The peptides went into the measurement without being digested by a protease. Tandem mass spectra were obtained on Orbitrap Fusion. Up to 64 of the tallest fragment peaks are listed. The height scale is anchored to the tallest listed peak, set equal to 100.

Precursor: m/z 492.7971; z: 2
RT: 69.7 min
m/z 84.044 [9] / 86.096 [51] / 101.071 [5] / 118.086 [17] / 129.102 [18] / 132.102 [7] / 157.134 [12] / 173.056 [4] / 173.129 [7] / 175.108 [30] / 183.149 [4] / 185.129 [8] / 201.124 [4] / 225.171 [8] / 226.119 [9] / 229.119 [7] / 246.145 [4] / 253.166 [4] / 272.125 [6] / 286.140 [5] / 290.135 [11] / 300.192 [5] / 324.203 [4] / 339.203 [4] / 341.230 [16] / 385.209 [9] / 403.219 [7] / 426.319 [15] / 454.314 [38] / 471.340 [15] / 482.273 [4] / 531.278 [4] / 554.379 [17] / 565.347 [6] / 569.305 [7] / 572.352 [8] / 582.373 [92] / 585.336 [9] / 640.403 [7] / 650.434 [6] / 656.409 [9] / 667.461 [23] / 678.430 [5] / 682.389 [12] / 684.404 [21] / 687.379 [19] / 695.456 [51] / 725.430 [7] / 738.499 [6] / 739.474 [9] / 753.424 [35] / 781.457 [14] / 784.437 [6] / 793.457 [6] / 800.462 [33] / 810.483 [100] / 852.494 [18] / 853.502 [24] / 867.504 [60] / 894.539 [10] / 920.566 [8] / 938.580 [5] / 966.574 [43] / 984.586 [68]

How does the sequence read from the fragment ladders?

Precursor m/z 492.7971 at 2+ works out to 983.580 Da neutral mass.

For the y series, read from the C-terminus and start from water plus a proton (19.018):
y1 118.086: +99.068 = V
y2 175.108: +57.022 = G
y3 290.135: +115.027 = D
y4 403.219: +113.084 = L/I
y5 531.278: +128.059 = Q
Spacing between the final y ion and MH+: 453.31 = a gap (residues unknown)

b ladder, read from the N-terminal end, beginning with a proton (1.007):
b? 341.230: +340.223 = a gap (residues unknown)
b? 454.314: +113.084 = L/I
b? 582.373: +128.059 = Q
b? 695.456: +113.083 = L/I
b? 810.483: +115.027 = D
b? 867.504: +57.021 = G
Subtracting water and the last b ion from MH+: 99.07 = V

So far the sequence reads (340.223 Da)LQLDGV, with masses in place of the unread parts. L is written for L/I.

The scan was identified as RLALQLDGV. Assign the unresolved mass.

- RLA: calculated 340.222, observed 340.223
Its calculated mass is 983.576 Da, and the precursor gives 983.580.

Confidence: 99%
Peak annotations:
ion	m/z
y1	118.086
y2	175.108
y3	290.135
y4	403.219
y5	531.278
b3	341.230
b4	454.314
b5	582.373
b6	695.456
b7	810.483
b8	867.504
y3-H2O	272.125
y4-H2O	385.209
b2-NH3	253.166
b3-NH3	324.203
b5-NH3	565.347
b6-NH3	678.430
b7-NH3	793.457
a4	426.319
a5	554.379
a6	667.461
prec	984.586
internal DG	173.056
internal LD-CO	201.124
internal LD	229.119
internal LDG	286.140
Imm-Q-NH3	84.044
Imm-L/I	86.096
Imm-Q	101.071
Likely co-fragmented peptide: ALLDGRVQL (2+, m/z 492.80): y1 132.102, b2 185.129, y5 572.352, y6 687.379, b7 725.430, y7 800.462